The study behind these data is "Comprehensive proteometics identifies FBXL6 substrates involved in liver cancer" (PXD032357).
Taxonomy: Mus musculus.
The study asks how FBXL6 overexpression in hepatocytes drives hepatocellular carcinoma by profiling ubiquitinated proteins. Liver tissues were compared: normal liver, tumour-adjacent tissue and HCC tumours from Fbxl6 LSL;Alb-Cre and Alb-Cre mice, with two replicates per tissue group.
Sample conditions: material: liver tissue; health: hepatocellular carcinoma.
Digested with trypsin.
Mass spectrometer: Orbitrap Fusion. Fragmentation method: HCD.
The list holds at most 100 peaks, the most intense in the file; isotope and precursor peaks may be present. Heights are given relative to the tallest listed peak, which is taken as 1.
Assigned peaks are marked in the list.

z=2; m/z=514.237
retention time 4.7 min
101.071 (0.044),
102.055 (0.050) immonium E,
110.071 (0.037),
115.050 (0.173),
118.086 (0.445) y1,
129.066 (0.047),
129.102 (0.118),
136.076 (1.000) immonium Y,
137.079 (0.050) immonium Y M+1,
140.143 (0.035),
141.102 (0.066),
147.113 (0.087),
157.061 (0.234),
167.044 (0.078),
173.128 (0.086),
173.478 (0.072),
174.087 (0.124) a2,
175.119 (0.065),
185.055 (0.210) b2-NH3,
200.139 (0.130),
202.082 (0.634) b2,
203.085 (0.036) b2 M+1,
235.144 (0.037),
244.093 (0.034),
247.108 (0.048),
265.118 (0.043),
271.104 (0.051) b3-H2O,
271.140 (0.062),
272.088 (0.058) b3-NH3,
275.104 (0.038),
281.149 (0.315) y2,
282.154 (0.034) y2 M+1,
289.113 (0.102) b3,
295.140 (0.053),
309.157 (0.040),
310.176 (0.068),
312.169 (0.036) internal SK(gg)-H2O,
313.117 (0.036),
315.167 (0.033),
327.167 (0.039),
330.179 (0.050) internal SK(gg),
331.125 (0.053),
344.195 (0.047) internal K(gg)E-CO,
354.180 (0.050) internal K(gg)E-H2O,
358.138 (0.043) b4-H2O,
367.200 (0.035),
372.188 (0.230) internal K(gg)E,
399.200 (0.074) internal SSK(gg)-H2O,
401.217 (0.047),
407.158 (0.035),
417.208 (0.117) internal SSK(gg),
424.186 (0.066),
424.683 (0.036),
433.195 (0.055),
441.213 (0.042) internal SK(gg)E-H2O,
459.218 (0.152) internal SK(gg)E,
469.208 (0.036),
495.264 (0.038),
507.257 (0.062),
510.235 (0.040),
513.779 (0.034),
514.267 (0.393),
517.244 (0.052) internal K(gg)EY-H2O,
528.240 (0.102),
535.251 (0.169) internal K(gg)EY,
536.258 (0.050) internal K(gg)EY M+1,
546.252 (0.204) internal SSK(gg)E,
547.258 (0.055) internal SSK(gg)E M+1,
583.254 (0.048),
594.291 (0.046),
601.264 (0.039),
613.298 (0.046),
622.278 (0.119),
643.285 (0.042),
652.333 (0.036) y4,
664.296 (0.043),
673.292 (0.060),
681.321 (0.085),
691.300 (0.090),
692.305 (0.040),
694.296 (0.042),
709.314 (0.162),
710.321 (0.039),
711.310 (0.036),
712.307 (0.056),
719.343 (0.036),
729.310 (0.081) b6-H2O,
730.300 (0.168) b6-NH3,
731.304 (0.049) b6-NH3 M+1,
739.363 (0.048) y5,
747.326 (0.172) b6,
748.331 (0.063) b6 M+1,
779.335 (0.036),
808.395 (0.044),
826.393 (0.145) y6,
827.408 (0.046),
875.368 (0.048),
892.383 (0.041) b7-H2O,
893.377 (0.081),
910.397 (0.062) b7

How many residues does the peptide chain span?
Residue count: 8.

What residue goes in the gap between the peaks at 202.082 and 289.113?
Here the gap is 87.031, a match for serine (S) with its residue mass of 87.032.

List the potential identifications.
SNSSK(gg)EYV, probability 0.99

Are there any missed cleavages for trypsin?
Missed cleavages: none.

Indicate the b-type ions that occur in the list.
b2, b3, b6 and b7.

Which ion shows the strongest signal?
m/z 136.076 represents immonium Y, namely the immonium ion of tyrosine.